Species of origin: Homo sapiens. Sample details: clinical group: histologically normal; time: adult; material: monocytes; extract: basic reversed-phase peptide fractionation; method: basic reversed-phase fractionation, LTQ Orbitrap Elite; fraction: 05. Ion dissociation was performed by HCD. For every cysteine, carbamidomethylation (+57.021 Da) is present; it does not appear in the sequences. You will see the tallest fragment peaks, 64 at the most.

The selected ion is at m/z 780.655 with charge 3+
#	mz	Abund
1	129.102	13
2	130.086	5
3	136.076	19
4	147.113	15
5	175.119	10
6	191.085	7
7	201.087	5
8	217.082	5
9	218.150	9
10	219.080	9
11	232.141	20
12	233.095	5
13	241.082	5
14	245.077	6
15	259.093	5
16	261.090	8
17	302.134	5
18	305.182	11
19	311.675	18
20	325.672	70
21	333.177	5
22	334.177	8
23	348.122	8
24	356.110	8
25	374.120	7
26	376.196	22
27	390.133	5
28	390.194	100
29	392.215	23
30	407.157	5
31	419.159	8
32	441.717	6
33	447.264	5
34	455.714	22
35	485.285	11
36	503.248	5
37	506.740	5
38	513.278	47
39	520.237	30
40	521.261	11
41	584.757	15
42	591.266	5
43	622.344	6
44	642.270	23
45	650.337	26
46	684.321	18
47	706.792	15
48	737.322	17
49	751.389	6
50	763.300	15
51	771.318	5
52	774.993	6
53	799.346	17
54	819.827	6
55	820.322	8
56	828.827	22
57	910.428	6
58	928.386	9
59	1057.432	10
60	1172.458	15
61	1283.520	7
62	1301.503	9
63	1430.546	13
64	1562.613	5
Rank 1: RGLGEHEMEEDEEDYESSAK
Estimated probability: 99%
Elemental formula: C94H142N26O42S
Calculated monoisotopic mass: 2338.9496 Da
From protein: Leucyl-cystinyl aminopeptidase (LNPEP, Q9UIQ6)
Fragment matches: 129.10 is y1-18, 130.09 is y1-17, 136.08 is imm(Y), 147.11 is y1, 217.08 is int ES, 218.15 is y2, 233.10 is int EM-28, 241.08 is int EE-18, 245.08 is int ED, 259.09 is int EE, 261.09 is int EM, 305.18 is y3, 325.67 is b6^2, 356.11 is int EED-18, 374.12 is int EED, 390.13 is int EME, 390.19 is b7^2, 392.22 is y4, 455.71 is b8^2, 485.29 is a5, 503.25 is y5-18, 513.28 is b5, 520.24 is b9^2, 521.26 is y5, 584.76 is b10^2, 622.34 is a6, 642.27 is b11^2, 650.34 is b6, 684.32 is y6, 706.79 is b12^2, 771.32 is b13^2, 799.35 is y7, 819.83 is b14-18^2, 820.32 is b14-18^2 isotope, 828.83 is b14^2, 910.43 is b8, 928.39 is y8, 1057.43 is y9, 1172.46 is y10, 1301.50 is y11, 1430.55 is y12